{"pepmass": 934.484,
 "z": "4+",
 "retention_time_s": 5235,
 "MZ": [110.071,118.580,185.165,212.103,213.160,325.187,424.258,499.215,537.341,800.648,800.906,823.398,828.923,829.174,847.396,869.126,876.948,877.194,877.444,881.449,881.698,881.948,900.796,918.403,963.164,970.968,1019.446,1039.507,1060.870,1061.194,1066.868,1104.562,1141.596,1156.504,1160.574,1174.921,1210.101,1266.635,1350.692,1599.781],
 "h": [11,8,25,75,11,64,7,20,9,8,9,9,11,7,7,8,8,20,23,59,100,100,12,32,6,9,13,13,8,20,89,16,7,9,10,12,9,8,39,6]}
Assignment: VIPNLPSEGQPALVEIHSLETLLQHTPEQEEMR, 0.90
Monoisotopic mass: 3733.8985 Da; Matched intensity: 75%; Bonds covered: 12 of 32; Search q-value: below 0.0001; Order not shown by the fragments: V1-I2, P3-N4, P6-Q10, P11-A12, E15-I16, S18-Q24, P27-R33
Identified fragments: y31++++ 2nd isotope = 881.948, y31++++ isotope = 881.698, y28+++ = 1066.868, int(IPN) = 325.187, y31++++ = 881.449, y23++ = 1350.692, y7 = 918.403, a2 = 185.165, int(PSEGQ) = 499.215, y29+++ = 1104.562, y17++ = 1039.507, y8 = 1019.446, y31+++ = 1174.921, y23+++ = 900.796, immonium H = 110.071, b2 = 213.160, y19++ = 1160.574, b5 = 537.341, y9 = 1156.504, y20++ = 1210.101, y16++ = 970.968, y21++ = 1266.635, b4 = 424.258, y28++ = 1599.781

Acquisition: The biological material was derived from Mus musculus. Recorded for this sample: material: primary myoblasts; genotype: floxed control (Tnf flox); time: 2 days differentiation; extract: cytoplasmic protein fraction. Digestion was done with trypsin. Setup: Orbitrap Exploris 480, HCD.